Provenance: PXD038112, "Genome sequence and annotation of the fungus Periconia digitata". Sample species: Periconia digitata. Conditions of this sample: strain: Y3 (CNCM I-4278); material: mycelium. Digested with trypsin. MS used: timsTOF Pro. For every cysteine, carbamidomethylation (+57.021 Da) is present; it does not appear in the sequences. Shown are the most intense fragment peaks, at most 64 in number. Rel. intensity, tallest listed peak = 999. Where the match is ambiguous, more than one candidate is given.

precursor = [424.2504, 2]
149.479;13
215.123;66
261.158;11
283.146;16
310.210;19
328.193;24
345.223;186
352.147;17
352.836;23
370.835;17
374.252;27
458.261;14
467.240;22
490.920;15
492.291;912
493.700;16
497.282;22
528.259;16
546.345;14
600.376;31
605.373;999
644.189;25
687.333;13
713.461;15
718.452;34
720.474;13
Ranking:
#1 ELIFIGR (prob. 0.99)
Theoretical neutral mass: 846.4963 Da; Matched intensity: 84%; Backbone bonds with an ion: 4 of 6; From protein: ABC1 atypical kinase-like domain-containing protein (PDIGIT_LOCUS8757, A0A9W4UJ74); Species: Periconia digitata; Measured neutral mass: 846.486 Da; Residues the ladder does not order: I5-R7
Annotated peaks: 345.22 y3; 492.29 y4; 605.37 y5; 718.45 y6; 328.19 y3-NH3; 261.16 internal IF